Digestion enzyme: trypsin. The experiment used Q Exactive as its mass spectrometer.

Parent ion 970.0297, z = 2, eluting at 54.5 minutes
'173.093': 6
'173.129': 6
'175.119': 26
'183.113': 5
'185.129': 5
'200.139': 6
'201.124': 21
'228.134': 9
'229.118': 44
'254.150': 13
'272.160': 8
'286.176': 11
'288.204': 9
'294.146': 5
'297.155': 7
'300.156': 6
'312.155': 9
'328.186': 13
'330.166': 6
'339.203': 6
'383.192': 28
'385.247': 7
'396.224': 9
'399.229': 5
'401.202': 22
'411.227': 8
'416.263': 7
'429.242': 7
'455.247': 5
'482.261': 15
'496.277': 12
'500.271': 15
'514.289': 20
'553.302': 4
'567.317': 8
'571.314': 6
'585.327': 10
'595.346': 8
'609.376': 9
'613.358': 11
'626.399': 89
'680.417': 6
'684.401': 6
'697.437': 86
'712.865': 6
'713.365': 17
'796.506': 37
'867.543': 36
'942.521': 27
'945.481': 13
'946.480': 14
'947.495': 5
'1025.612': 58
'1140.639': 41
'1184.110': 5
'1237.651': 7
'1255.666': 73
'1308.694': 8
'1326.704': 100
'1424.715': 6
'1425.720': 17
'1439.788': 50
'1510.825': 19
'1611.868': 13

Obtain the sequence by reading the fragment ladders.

The precursor at m/z 970.0297, charge 2+, has a neutral mass of 1938.045 Da.

From the C-terminus, the y series, with water plus one proton (19.018) as its origin:
y1 175.119: +156.101 = R
y2 288.204: +113.085 = L/I
y3 416.263: +128.059 = Q
y5 626.399: +210.136 = maybe L/I + P; order not shown
y6 697.437: +71.038 = A
y7 796.506: +99.069 = V
y8 867.543: +71.037 = A
y10 1025.612: +158.069 = maybe A + S, or G + T; order not shown
y11 1140.639: +115.027 = D
y12 1255.666: +115.027 = D
y13 1326.704: +71.038 = A
y14 1439.788: +113.084 = L/I
y15 1510.825: +71.037 = A
y16 1611.868: +101.043 = T
Going from the last y ion to the whole peptide (MH+): 327.18 = a gap that this step does not resolve

The b-ion series, read from the N-terminus, with a start of 1.007 (one proton):
b2 229.118: +228.111 = maybe D + L/I, or E + V, or M + P; order not shown
b3 328.186: +99.068 = V
b5 500.271: +172.085 = maybe A + T; order not shown
b6 613.358: +113.087 = L/I

From these steps alone: {228.111}VTALADD{158.069}AVA{210.136}QLR. I and L are not distinguished.

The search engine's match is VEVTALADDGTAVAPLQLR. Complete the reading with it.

The gap of 228.111 is VE, calculated 228.111.
The gap of 158.069 is GT, calculated 158.069.
The gap of 210.136 is PL, calculated 210.137.
Whole peptide: calculated 1938.042 Da, measured 1938.045.

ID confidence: almost certain, 99%
Ion assignments:
* 175.119 = y1
* 288.204 = y2
* 416.263 = y3
* 626.399 = y5
* 697.437 = y6
* 796.506 = y7
* 867.543 = y8
* 1025.612 = y10
* 1140.639 = y11
* 1255.666 = y12
* 1326.704 = y13
* 1439.788 = y14
* 1510.825 = y15
* 1611.868 = y16
* 229.118 = b2
* 328.186 = b3
* 500.271 = b5
* 613.358 = b6
* 609.376 = y5-NH3
* 680.417 = y6-NH3
* 1237.651 = y12-H2O
* 1308.694 = y13-H2O
* 411.227 = b4-H2O
* 482.261 = b5-H2O
* 595.346 = b6-H2O
* 201.124 = a2
* 173.093 = internal TA
* 185.129 = internal AL
* 254.150 = internal VTA-H2O
* 272.160 = internal VTA
* 286.176 = internal TAL
* 300.156 = internal LAD
* 312.155 = internal EVT-H2O
* 330.166 = internal EVT
* 339.203 = internal PLQ
* 385.247 = internal VTAL
* 401.202 = internal EVTA